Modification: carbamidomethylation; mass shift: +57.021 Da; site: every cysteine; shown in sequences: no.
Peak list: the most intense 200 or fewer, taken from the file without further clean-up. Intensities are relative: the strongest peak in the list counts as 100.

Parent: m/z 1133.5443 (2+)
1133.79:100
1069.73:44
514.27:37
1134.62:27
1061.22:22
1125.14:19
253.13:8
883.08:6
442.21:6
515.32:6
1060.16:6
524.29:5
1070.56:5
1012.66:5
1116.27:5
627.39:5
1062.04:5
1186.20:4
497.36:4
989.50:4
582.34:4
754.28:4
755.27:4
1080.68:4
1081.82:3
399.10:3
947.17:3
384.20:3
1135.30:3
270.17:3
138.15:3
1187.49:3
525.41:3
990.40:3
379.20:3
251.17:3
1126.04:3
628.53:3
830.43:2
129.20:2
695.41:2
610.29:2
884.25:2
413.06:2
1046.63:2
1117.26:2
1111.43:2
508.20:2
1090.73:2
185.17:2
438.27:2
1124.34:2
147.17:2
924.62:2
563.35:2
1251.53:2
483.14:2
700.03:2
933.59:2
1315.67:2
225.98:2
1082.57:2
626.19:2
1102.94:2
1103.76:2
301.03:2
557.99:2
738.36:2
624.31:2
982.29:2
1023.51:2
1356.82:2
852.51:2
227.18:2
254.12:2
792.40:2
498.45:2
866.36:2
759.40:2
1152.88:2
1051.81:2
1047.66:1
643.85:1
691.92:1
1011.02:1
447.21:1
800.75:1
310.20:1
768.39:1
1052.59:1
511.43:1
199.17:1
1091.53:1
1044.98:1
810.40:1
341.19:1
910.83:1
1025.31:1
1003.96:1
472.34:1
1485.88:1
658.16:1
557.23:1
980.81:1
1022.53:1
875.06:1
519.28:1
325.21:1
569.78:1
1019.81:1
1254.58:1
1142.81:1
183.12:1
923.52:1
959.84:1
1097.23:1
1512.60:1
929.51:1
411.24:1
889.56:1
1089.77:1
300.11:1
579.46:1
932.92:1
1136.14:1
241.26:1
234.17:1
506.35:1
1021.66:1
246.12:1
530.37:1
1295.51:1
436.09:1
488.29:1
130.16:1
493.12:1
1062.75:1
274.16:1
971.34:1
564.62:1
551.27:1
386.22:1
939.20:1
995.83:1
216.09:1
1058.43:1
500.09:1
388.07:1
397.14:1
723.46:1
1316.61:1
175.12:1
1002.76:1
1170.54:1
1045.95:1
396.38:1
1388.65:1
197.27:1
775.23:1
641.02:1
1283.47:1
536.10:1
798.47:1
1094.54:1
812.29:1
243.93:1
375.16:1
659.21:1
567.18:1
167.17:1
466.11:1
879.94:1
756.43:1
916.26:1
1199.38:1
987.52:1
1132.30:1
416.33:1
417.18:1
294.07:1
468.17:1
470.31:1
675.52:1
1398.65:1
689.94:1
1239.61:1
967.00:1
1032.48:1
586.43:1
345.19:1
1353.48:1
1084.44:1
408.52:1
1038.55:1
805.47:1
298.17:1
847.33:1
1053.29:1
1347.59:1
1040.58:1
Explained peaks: 147.17 y1+, 253.13 b2-NH3+, 270.17 b2+, 497.36 b4-NH3+, 498.45 b4-NH3+ 13C, 514.27 b4+, 515.32 b4+ 13C, 610.29 b5-NH3+, 627.39 b5+, 628.53 b5+ 13C, 754.28 y6+, 933.59 b8-H2O+, 1012.66 y8+, 1080.68 b9+, 1254.58 b11+, 1315.67 y11+, 1316.61 y11+ 13C
Call: IREDLPNLESSEETEQINK and a sodium ion in place of a proton (+21.982 Da), position not fixed by the fragments 90%

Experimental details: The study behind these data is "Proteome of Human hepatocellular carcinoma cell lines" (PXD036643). Taxon: Homo sapiens. Sample details: run type: fraction series; strain: HCCLM3; material: cultured cells; health: hepatocellular carcinoma; medium: DMEM with 10% fetal bovine serum; extract: whole-cell lysate tryptic peptides, high-pH reversed-phase fractionated; fraction: 1. The digest was prepared with trypsin. The instrument in this experiment was Q Exactive HF; ions were fragmented by HCD. The fragment scans are low resolution (about ±0.5 m/z).